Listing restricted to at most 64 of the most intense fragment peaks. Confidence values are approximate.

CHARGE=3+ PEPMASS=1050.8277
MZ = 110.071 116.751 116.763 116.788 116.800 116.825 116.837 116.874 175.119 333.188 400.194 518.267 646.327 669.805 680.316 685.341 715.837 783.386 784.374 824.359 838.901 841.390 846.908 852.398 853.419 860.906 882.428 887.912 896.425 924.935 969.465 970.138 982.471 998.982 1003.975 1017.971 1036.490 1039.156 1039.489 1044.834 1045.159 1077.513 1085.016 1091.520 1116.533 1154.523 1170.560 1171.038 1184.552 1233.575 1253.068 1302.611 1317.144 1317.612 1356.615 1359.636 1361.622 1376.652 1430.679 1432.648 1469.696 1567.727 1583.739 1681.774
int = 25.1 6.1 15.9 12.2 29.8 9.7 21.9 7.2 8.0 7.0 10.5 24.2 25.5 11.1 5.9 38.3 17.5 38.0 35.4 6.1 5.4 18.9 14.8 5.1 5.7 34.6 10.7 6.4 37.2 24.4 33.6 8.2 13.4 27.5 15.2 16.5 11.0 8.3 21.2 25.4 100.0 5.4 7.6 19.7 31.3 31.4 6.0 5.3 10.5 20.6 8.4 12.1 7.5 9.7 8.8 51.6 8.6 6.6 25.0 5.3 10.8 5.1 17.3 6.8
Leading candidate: GGERWVPAEGDTTINHAGWFWHQGQASR 0.99
Modifications: none; Error: +0.3 ppm; Explained intensity: 78%; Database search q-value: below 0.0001; Source protein: alpha-L-fucosidase (Amuc_0392, B2UNB9); Protein positions: 285-312; Observed mass: 3149.461 Da; Order not fixed by the main ion series: G1-R4, W5-V6, P7-E9, G24-Q25, A26-S27
Peak annotations:
ion	m/z
imm(H)	110.071
y1	175.119
y3	333.188
b4	400.194
y5	518.267
y6	646.327
b13-H2O++	669.805
y11++	680.316
b6	685.341
y12++	715.837
y7	783.386
y13++	784.374
y14++	841.390
b16-NH3++	852.398
b16++	860.906
b17-NH3++	887.912
b17++	896.425
b18++	924.935
y8	969.465
b9	982.471
y17++	998.982
b19++	1017.971
b10	1039.489
prec-H2O+++	1044.834
prec-NH3+++	1045.159
y19++	1085.016
b20++	1091.520
y9	1116.533
b11	1154.523
b21++	1184.552
y22++	1233.575
b22++	1253.068
y10	1302.611
b13	1356.615
y11	1359.636
y12	1430.679
b14	1469.696
y13	1567.727
b15	1583.739
y14	1681.774

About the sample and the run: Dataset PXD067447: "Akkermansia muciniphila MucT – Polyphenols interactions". Sample organism: Akkermansia muciniphila ATCC BAA-835. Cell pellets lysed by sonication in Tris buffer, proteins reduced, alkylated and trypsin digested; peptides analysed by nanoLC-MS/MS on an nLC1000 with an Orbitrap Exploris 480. Conditions of this sample: strain: MucT (ATCC BAA-835); material: cells; medium: basal medium; treatment: vehicle control; time: 21 h. Proteolysis: trypsin. Recorded with HCD fragmentation (instrument: Orbitrap Exploris 480).